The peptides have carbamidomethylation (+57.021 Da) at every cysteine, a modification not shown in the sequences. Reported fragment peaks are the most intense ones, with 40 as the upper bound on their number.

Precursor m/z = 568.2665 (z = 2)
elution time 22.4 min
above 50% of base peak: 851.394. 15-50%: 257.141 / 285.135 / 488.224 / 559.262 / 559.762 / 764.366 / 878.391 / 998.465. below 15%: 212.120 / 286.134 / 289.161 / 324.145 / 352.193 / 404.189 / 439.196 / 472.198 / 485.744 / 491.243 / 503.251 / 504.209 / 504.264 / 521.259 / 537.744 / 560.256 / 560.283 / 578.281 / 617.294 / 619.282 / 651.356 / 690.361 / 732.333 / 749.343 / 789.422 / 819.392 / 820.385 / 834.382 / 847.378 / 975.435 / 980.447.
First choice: HFSFNVDGGR 99%
Mods: none; Formula: C50H70N16O15; Monoisotopic mass: 1134.5207 Da; Explained intensity: 66%; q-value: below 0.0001; Observed mass: 1134.518 Da; Order not shown by the fragments: G8-R10
Peak annotations:
y3: 289.16
y4: 404.19
y5: 503.25
y6: 617.29
y7: 764.37
y8: 851.39
y9: 998.47
b2: 285.14
b6: 732.33
b7: 847.38
y8-NH3: 834.38
y9-H2O: 980.45
b9-H2O++: 472.20
a2: 257.14
p-H2O++: 559.26
p-NH3++: 559.76

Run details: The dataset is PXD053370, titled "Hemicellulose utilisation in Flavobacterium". Taxonomy: Flavobacterium sp. F52. Experimental condition: strain: DSM2064 (UW101); material: whole cells; medium: minimal A medium with xyloglucan. Digestion enzyme: trypsin. MS/MS acquired on Orbitrap Fusion.